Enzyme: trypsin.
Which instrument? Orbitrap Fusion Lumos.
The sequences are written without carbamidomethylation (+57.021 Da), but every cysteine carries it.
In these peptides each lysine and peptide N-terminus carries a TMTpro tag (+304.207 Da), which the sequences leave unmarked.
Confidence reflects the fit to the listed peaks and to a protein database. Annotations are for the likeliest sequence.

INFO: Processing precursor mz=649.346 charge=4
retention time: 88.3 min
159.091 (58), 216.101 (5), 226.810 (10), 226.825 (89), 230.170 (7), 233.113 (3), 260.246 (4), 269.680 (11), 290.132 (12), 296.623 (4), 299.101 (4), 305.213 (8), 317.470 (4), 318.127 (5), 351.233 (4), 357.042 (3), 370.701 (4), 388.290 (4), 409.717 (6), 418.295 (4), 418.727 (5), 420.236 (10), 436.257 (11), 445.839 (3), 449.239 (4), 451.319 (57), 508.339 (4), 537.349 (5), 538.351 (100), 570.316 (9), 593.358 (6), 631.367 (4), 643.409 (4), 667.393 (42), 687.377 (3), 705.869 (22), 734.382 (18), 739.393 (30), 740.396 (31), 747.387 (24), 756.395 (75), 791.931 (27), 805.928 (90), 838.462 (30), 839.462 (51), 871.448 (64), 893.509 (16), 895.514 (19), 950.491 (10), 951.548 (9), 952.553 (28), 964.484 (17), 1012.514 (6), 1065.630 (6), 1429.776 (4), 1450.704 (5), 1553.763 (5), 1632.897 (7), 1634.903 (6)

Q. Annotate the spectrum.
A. 159.09 (imm W) | 269.68 (y2++) | 290.13 (internal MW-CO) | 305.21 (tag ion) | 318.13 (internal MW) | 418.73 (y4-NH3++) | 436.26 (b1) | 451.32 (y1) | 538.35 (y2) | 667.39 (y3) | 705.87 (b9++) | 747.39 (b10-H2O++) | 756.40 (b10++) | 791.93 (y10++) | 805.93 (b11++) | 871.45 (b12++) | 964.48 (b13++) | 1012.51 (b6)

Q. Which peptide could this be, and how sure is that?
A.
1. MYNIADRLETVMWESK (confidence 0.99)

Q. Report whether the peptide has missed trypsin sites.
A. Missed sites: 1, after R7.

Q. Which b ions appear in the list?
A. b1, b6, b9, b10, b11, b12 and b13.

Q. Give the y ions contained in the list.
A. y1, y2, y3 and y10.

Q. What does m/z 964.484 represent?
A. Assignment for m/z 964.484: b13++, i.e. the first 13 residues (MYNIADRLETVMW), charge 2+.